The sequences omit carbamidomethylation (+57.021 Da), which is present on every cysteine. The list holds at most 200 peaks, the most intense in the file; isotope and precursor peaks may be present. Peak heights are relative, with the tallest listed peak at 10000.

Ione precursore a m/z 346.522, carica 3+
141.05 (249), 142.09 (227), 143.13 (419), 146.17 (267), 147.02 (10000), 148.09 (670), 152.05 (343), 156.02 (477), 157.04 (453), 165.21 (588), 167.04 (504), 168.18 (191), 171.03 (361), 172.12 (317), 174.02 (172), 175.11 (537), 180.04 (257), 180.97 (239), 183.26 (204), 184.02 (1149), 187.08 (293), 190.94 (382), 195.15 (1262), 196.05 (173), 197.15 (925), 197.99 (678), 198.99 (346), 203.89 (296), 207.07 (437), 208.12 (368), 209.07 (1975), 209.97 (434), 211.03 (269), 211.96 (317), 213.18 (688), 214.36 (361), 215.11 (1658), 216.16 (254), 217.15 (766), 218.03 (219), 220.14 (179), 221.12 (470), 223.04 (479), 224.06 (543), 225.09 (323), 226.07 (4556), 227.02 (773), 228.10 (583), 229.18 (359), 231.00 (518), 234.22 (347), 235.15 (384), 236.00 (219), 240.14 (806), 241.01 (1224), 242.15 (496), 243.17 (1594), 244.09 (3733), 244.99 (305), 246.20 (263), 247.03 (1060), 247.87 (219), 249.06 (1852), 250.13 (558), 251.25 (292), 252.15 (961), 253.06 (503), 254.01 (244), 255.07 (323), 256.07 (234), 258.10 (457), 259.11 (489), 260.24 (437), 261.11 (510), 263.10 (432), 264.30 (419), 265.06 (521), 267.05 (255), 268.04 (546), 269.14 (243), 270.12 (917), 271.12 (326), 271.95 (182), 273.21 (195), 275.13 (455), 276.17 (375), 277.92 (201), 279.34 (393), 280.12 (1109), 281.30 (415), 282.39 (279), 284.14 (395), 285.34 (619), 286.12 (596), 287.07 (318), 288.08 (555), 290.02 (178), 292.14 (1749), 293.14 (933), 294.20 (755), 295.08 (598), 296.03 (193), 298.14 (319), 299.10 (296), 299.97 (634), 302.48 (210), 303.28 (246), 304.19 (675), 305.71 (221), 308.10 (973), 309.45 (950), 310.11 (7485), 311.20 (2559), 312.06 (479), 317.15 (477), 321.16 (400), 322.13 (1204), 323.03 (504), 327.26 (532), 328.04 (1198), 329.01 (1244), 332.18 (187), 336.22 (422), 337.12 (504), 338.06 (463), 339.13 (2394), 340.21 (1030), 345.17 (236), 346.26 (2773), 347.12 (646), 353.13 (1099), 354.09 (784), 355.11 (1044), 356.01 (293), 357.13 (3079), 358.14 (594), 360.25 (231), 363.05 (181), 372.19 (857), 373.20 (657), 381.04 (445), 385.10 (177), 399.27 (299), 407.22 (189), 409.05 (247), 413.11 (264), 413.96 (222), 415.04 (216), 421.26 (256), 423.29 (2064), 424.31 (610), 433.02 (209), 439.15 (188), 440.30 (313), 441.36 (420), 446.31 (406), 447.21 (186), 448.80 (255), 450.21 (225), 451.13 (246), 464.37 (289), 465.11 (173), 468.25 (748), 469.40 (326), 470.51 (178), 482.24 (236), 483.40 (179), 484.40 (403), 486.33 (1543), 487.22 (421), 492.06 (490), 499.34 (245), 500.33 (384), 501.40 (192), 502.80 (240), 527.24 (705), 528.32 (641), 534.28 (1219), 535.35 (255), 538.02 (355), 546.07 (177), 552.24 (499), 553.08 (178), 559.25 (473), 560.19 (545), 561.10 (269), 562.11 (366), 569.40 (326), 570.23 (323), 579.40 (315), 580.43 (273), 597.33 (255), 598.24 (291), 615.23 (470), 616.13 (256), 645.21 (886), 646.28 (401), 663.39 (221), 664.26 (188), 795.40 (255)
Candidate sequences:
  DKIEELYK (confident, 99%)
Formula: C47H76N10O16
Calculated monoisotopic mass: 1036.5441 Da
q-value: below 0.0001
Protein match: S1 RNA binding domain protein (HMPREF0389_01731, E8RKC9)
Position in protein: 226-233
Species: Filifactor alocis
Peak annotations:
  147.02 y1+
  310.11 y2+
  226.07 b2-H2O+
  244.09 b2+
  357.13 b3+
  339.13 b3-H2O+
  423.29 y3+
  292.14 y2-H2O+
  486.33 b4+
  534.28 y4-H2O+
  424.31 y3+ M+1
  358.14 b3+ M+1
  552.24 y4+
  615.23 b5+
  487.22 b4+ M+1
  535.35 y4-H2O+ M+1
  553.08 y4+ M+1

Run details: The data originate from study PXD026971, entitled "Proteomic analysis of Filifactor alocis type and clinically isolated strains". Biological source: Filifactor alocis. Experimental condition: material: cells; medium: fastidious anaerobe agar; time: 3 days; extract: tryptic digest (PreOmics iST). Digestion protease: trypsin. Spectra were acquired by HCD fragmentation; the instrument was Orbitrap Fusion. Fragment tolerance: 0.5 m/z.